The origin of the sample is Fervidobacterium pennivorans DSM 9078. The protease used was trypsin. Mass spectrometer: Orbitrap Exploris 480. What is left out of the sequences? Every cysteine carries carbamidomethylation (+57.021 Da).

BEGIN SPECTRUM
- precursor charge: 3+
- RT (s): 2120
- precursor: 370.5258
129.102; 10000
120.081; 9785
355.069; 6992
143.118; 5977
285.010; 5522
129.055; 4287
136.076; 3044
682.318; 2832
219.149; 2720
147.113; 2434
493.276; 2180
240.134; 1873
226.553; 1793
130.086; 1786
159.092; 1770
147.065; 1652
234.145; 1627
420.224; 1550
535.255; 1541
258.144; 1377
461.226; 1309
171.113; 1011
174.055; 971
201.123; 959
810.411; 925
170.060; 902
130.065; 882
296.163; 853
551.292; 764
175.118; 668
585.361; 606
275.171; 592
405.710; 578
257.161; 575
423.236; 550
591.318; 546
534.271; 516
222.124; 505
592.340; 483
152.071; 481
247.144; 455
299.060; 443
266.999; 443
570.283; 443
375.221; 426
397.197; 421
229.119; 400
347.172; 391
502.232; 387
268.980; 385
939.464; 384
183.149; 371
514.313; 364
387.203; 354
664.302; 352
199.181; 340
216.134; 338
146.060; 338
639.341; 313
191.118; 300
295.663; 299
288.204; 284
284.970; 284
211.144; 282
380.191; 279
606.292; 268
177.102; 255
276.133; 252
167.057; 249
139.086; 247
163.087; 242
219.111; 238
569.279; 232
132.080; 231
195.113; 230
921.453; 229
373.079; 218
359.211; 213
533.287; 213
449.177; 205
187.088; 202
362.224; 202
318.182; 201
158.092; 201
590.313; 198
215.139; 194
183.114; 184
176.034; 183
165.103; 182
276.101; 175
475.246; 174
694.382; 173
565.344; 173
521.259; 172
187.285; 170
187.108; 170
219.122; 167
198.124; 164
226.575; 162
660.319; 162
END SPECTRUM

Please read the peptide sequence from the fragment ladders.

Precursor (3+) at m/z 370.5258: neutral mass 1108.556 Da.

Start at 19.018 (water plus a proton) and follow the y series from the C-terminus:
y1 147.113: +128.095 = K
y2 234.145: +87.032 = S
y3 420.224: +186.079 = W
y4 535.255: +115.031 = D
y5 682.318: +147.063 = F
y6 810.411: +128.093 = K
y7 939.464: +129.053 = E
Mass difference, last y ion to MH+: 170.10 = a gap (could be A + V, or G + L/I, in either order)

Sequence with mass gaps: {170.10}EKFDWSK.

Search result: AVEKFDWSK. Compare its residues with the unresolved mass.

170.10 = AV (calculated 170.106)
The whole peptide comes to 1108.555 Da, against 1108.556 measured.

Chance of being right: 0.99
Assignments:
imm F	120.081
y1-H2O	129.102
y1-NH3	130.086
a2	143.118
y1	147.113
imm W	159.092
b2	171.113
y2-H2O	216.134
y2	234.145
y6-NH3²⁺	397.197
y6²⁺	405.710
y3	420.224
y7-H2O²⁺	461.226
y4	535.255
y5-H2O	664.302
y5	682.318
y6	810.411
y7-H2O	921.453
y7	939.464